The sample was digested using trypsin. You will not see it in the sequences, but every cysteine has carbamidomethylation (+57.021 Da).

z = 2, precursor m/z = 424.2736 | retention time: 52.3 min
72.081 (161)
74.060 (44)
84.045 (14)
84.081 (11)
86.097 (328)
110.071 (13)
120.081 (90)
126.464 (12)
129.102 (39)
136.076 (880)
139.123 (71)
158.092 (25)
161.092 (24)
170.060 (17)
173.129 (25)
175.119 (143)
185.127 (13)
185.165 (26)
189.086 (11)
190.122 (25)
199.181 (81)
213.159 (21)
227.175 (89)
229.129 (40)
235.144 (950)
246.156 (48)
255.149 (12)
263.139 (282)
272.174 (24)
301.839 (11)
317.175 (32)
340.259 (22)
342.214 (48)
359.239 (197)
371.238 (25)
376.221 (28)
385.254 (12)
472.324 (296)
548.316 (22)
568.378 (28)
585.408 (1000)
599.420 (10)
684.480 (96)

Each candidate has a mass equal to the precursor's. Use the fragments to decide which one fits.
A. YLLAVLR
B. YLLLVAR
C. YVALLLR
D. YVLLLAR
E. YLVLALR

D
Matching the b and y ions to the spectrum gives 2 for A, 3 for B, 4 for C, 8 for D and 5 for E.

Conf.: 99%
Fragment ions: 175.119: y1 | 246.156: y2 | 359.239: y3 | 472.324: y4 | 585.408: y5 | 684.480: y6 | 263.139: b2 | 376.221: b3 | 158.092: y1-NH3 | 229.129: y2-NH3 | 342.214: y3-NH3 | 568.378: y5-NH3 | 235.144: a2 | 185.127: internal-LA | 185.165: internal-VL-CO | 199.181: internal-LL-CO | 213.159: internal-VL | 227.175: internal-LL | 340.259: internal-LLL | 72.081: immonium V | 86.097: immonium L/I | 136.076: immonium Y